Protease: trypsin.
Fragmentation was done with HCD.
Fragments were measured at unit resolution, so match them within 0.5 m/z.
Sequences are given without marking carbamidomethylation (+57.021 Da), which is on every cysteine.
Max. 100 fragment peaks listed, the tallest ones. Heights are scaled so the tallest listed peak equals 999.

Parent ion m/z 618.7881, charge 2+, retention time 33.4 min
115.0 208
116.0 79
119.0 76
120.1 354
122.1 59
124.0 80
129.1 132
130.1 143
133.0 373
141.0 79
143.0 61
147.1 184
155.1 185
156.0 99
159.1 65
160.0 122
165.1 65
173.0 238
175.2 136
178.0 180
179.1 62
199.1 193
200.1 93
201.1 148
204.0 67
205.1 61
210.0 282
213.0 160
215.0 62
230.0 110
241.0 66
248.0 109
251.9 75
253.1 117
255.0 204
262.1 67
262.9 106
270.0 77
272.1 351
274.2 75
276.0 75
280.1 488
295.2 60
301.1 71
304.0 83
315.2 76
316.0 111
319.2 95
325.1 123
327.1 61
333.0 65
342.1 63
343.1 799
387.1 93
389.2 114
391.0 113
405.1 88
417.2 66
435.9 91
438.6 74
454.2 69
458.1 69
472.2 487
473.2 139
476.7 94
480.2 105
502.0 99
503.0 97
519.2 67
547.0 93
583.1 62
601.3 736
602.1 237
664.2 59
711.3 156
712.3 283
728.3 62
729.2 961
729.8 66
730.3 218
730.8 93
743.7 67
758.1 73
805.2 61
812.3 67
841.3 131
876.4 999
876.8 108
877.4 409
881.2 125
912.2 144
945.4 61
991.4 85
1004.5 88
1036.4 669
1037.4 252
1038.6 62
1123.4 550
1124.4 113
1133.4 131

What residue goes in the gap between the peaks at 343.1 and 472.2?
The peaks are 129.1 apart, matching glutamate (E) with residue mass 129.0.

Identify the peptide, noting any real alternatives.
LSCFQEEAPR
Confidence in the match: confident, 99%

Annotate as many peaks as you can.
120.1: immonium F | 173.0: a2 | 175.2: y1 | 201.1: b2 | 255.0: y2-NH3 | 272.1: y2 | 301.1: y5^2 | 325.1: y3-H2O | 343.1: y3 | 454.2: y4-H2O | 472.2: y4 | 473.2: y4+i | 480.2: a4 | 601.3: y5 | 602.1: y5+i | 711.3: y6-H2O | 729.2: y6 | 876.4: y7 | 1036.4: y8 | 1037.4: y8+i | 1123.4: y9 | 1124.4: y9+i

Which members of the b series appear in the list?
b2.